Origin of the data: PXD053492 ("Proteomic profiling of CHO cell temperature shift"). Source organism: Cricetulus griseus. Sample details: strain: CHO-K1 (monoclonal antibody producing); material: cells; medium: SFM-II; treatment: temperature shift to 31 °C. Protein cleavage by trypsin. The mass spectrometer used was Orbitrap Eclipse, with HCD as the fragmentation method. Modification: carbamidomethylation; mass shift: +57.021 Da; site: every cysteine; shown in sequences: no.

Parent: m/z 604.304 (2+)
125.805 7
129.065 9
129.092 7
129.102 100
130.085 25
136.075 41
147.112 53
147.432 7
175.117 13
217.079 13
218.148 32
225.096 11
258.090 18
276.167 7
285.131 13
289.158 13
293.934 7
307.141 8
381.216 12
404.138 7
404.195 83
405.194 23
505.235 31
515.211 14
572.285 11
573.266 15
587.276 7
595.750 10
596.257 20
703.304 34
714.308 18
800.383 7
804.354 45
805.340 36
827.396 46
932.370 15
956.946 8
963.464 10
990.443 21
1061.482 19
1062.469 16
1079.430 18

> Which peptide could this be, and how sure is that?
GGREDQALYAK (0.99)

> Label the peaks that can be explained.
| m/z | ion |
|---|---|
| 129.102 | y1-H2O |
| 130.085 | y1-NH3 |
| 136.075 | imm(Y) |
| 147.112 | y1 |
| 218.148 | y2 |
| 381.216 | y3 |
| 405.194 | b8-H2O(2+) |
| 515.211 | b5 |
| 714.308 | b7 |
| 827.396 | b8 |
| 990.443 | b9 |
| 1061.482 | b10 |